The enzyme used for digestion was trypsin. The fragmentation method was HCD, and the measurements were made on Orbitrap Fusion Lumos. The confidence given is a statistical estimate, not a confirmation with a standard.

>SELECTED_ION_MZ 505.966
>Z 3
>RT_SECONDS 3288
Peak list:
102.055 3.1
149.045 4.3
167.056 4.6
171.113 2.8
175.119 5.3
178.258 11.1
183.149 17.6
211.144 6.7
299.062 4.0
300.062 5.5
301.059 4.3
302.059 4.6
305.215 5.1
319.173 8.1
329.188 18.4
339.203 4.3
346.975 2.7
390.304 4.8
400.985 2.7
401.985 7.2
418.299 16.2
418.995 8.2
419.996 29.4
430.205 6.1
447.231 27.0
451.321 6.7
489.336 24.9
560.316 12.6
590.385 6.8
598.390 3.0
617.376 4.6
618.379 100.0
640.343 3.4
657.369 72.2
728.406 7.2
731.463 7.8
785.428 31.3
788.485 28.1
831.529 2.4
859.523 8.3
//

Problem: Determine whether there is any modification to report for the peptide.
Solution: Yes. To be listed: a TMTpro tag on the N-terminus.

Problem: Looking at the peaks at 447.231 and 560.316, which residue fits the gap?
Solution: Peak-to-peak difference 113.085; matches leucine or isoleucine (L/I), residue mass 113.084.

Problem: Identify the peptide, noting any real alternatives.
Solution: {"(+304.21)-LAEIGAPIQGSR": "99%"}

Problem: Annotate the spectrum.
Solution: 175.12 (y1), 319.17 (y3), 447.23 (y4), 560.32 (y5), 657.37 (y6), 329.19 (y6++), 728.41 (y7), 785.43 (y8), 418.30 (b1), 489.34 (b2), 618.38 (b3), 731.46 (b4), 788.49 (b5), 859.52 (b6), 430.21 (y4-NH3), 640.34 (y6-NH3), 390.30 (a1), 590.39 (a3), 831.53 (a6), 171.11 (internal-IG), 183.15 (internal-PI-CO), 211.14 (internal-PI), 339.20 (internal-PIQ), 102.06 (imm. E), 305.22 (intact tag)